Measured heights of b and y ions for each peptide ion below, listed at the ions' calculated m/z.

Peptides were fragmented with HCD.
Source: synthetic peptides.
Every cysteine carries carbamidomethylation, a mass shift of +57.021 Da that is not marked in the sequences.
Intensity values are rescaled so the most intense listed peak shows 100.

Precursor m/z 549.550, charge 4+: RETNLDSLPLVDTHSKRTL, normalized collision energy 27
[132.102, 8] y1; [307.666, 2] b5++; [365.180, 2] b6++; [387.199, 1] b3; [389.251, 6] y3; [408.696, 4] b7++
[421.746, 5] y7++; [422.910, 29] y11+++; [460.605, 1] y12+++; [465.238, 1] b8++; [479.259, 2] y8++; [501.242, 12] b4
[528.793, 9] y9++; [585.336, 9] y10++; [604.378, 2] y5; [614.326, 6] b5; [633.862, 100] y11++; [690.404, 3] y12++
[729.353, 6] b6; [733.920, 7] y13++; [741.437, 1] y6; [791.433, 5] y14++; [816.385, 17] b7; [842.484, 2] y7
[929.469, 7] b8; [957.511, 2] y8; [1056.580, 1] y9

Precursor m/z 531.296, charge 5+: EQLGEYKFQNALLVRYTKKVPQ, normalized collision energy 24
[147.076, 14] y1; [244.129, 25] y2; [258.108, 17] b2; [300.197, 1] y5++; [343.198, 3] y3; [371.193, 3] b3
[411.256, 6] y10+++; [428.214, 1] b4; [448.950, 10] y11+++; [471.293, 2] y4; [472.629, 7] y12+++; [510.303, 2] y8++
[510.644, 10] y13+++; [553.330, 11] y14+++; [559.838, 27] y9++; [562.275, 4] b9++; [602.353, 13] y15+++; [616.380, 100] y10++
[619.296, 9] b10++; [645.051, 9] y16+++; [654.815, 6] b11++; [672.922, 62] y11++; [699.405, 42] y17+++; [708.440, 10] y12++
[742.420, 10] y18+++; [761.427, 28] y19+++; [765.462, 7] y13++; [903.025, 1] y15++

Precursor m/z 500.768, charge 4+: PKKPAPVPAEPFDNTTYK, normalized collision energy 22
[147.113, 2] y1; [226.155, 1] b2; [256.639, 1] y4++; [272.509, 1] b8+++; [296.188, 1] b9+++; [310.176, 1] y2
[313.661, 1] y5++; [339.203, 4] b10+++; [354.250, 1] b3; [359.734, 8] b7++; [371.174, 2] y6++; [371.554, 3] b11+++
[408.261, 3] b8++; [411.224, 3] y3; [420.576, 1] b12+++; [443.779, 23] b9++; [444.709, 1] y7++; [458.919, 1] b13+++
[493.235, 52] y8++; [496.933, 1] b14+++; [508.300, 100] b10++; [512.271, 4] y4; [530.616, 1] b15+++; [556.827, 18] b11++
[626.314, 8] y5; [630.361, 3] b12++; [641.801, 1] y11++; [687.874, 3] b13++; [718.461, 3] b7; [741.341, 22] y6
[744.896, 1] b14++; [888.410, 5] y7; [985.463, 6] y8

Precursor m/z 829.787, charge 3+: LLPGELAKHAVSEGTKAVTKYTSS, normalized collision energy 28
[193.082, 3] y2; [227.175, 23] b2; [294.130, 4] y3; [571.806, 9] y11++; [585.288, 3] y5; [679.844, 5] y13++
[686.336, 6] y6; [729.378, 5] y14++; [764.896, 4] y15++; [785.404, 8] y7; [816.459, 6] b16++; [833.426, 21] y16++
[851.978, 4] b17++; [856.441, 7] y8; [897.473, 8] y17++; [932.992, 13] y18++; [984.536, 12] y9; [989.534, 17] y19++
[1016.083, 4] b20++; [1054.055, 5] y20++; [1082.566, 6] y21++; [1131.092, 100] y22++